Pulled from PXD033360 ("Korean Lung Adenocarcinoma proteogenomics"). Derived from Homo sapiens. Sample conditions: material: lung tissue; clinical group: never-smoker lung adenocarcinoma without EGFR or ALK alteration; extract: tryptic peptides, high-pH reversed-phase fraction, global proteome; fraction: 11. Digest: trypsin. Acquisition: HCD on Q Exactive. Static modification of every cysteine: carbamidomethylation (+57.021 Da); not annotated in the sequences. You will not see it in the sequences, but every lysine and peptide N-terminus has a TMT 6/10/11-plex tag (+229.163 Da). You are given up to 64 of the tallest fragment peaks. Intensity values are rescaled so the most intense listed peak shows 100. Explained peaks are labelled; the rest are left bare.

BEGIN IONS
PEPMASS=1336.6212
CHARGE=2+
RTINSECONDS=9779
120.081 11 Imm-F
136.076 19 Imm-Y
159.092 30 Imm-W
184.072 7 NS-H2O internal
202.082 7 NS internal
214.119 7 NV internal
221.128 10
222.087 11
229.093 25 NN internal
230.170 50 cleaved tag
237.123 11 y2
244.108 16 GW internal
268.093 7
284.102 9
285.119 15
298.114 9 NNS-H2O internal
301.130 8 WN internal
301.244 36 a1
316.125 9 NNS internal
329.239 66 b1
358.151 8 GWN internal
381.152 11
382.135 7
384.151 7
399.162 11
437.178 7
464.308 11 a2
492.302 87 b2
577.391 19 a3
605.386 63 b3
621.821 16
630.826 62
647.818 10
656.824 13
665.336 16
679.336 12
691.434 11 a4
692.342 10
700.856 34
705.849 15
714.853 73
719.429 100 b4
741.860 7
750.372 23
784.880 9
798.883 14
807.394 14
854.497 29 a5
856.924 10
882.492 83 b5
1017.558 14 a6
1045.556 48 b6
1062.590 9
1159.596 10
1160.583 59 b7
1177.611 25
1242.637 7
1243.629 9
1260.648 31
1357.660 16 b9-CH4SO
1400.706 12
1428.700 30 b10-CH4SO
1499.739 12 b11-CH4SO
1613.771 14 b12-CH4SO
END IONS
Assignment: VYINYYDM[+15.9949]NAANVGWNNSTFA
Certainty: very likely
Lower-ranked matches: n/a
Formula: C118[13C]4H171N28[15N]O37S | Mass error: +2.3 ppm | Bond coverage: 8 of 20 | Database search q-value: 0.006 | Protein match: Macrophage migration inhibitory factor (MIF, P14174) | Position in protein: 95-115